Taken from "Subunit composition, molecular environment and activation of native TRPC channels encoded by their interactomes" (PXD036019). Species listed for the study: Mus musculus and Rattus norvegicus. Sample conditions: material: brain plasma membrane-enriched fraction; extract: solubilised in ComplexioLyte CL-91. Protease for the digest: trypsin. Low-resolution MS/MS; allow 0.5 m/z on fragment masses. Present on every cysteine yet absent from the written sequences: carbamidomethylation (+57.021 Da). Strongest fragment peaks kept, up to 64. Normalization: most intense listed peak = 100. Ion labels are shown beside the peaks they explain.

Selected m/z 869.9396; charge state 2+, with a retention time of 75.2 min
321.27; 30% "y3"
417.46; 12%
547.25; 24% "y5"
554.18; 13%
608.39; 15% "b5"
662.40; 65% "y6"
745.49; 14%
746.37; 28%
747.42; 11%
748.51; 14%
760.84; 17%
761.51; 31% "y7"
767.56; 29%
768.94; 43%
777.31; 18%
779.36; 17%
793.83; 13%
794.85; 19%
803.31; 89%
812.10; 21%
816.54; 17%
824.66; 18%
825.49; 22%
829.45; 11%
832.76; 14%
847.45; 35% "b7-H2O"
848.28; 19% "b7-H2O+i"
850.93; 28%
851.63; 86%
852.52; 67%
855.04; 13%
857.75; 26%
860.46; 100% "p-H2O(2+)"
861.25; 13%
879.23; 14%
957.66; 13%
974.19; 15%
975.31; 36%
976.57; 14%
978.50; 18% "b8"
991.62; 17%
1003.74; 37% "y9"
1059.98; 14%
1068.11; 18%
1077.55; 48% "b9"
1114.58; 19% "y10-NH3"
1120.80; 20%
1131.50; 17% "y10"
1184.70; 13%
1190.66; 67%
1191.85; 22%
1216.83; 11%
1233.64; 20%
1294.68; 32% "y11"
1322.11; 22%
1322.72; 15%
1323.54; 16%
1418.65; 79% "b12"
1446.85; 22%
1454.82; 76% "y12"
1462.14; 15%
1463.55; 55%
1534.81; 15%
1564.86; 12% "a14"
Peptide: GQVCYQELVDLISSK
Certainty: confident, 99%
Runners-up: n/a
Modified residues: only the fixed ones
Calculated monoisotopic mass: 1737.8607 Da
Bonds covered: 8 of 14
Order not shown by the fragments: G1-V3, E7-L8, S13-K15